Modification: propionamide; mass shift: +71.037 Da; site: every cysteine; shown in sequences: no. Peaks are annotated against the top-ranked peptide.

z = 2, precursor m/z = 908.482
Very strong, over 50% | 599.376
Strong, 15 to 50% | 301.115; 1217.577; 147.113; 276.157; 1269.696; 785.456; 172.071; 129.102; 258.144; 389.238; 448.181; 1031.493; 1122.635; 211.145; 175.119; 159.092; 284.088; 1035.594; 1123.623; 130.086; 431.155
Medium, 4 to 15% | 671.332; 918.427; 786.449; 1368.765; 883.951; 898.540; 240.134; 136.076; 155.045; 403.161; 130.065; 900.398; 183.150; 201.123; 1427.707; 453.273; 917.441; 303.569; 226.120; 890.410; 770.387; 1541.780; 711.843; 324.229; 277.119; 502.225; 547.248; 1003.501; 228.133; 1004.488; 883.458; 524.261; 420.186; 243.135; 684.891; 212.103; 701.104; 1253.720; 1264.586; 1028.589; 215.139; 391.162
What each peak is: [(147.113, "y1"), (276.157, "y2"), (389.238, "y3"), (599.376, "y5"), (785.456, "y6"), (898.540, "y7"), (1035.594, "y8"), (1122.635, "y9"), (1269.696, "y10"), (1368.765, "y11"), (684.891, "y11 2+"), (172.071, "b2"), (301.115, "b3"), (448.181, "b4"), (547.248, "b5"), (1031.493, "b9"), (1217.577, "b10"), (1427.707, "b12"), (129.102, "y1-H2O"), (130.086, "y1-NH3"), (258.144, "y2-H2O"), (155.045, "b2-NH3"), (284.088, "b3-NH3"), (431.155, "b4-NH3"), (900.398, "b8-H2O"), (420.186, "a4"), (1003.501, "a9"), (183.150, "int PL-CO"), (211.145, "int PL"), (215.139, "int IE-CO"), (243.135, "int IE"), (277.119, "int EF"), (324.229, "int PLI"), (391.162, "int NEF"), (453.273, "int PLIE"), (524.261, "int SHLW"), (159.092, "immonium W")]
ID: GNEFVFSHLWPLIEK
Confidence: 90%
Modified residues: none | Elemental formula: C88H126N20O22 | Calculated monoisotopic mass: 1814.9356 Da | Protein: Isoamyl acetate-hydrolyzing esterase 1 homolog (IAH1, Q3SZ16) | Species: Bos taurus | Precursor neutral mass: 1814.949 Da | Residues the ladder does not order: G1-N2, P11-L12

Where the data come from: The specimen is from Bos taurus. Recorded for this sample: strain: German Holstein; material: kidney cortex and medulla; medium: total mixed ration, 15% crude protein. The proteins underwent trypsin digestion. MS used: Q Exactive HF.